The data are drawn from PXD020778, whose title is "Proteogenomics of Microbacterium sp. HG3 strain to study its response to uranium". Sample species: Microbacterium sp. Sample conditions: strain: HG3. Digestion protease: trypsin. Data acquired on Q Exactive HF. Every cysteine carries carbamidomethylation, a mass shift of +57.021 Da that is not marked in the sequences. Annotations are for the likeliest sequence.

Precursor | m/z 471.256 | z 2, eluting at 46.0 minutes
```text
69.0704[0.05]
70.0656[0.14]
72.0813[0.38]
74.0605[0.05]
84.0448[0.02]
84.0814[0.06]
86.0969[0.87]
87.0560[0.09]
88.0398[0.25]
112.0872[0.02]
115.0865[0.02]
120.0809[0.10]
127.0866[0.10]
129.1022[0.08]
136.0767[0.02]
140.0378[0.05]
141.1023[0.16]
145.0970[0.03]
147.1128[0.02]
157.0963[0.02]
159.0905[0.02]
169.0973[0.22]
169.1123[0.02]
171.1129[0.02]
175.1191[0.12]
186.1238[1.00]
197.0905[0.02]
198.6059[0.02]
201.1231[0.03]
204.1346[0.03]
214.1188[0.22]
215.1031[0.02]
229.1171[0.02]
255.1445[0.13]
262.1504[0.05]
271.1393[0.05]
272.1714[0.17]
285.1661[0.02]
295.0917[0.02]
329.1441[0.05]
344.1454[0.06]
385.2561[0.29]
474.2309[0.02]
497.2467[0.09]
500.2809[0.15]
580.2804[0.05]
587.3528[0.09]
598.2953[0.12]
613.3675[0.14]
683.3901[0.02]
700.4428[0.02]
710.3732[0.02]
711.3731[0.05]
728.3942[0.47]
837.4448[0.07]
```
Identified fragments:
175.1191 y1 +R
272.1714 y2 +P
385.2561 y3 +I
500.2809 y4 +D
613.3675 y5 +L
728.3942 y6 +D
214.1188 b2 +NV
329.1441 b3 +D
255.1445 y2-NH3
711.3731 y6-NH3
197.0905 b2-NH3
87.0560 a1
186.1238 a2
201.1231 internal-DL-CO
215.1031 internal-VD
229.1171 internal-DL
344.1454 internal-DLD
70.0656 P immonium
72.0813 V immonium
86.0969 L/I immonium
88.0398 D immonium
112.0872 R-NH3 immonium
Best hit: NVDLDIPR
Match confidence: possible, 50%
Next best: NVDIDIPR, possible, 50%
Mass alone cannot separate the I and L versions.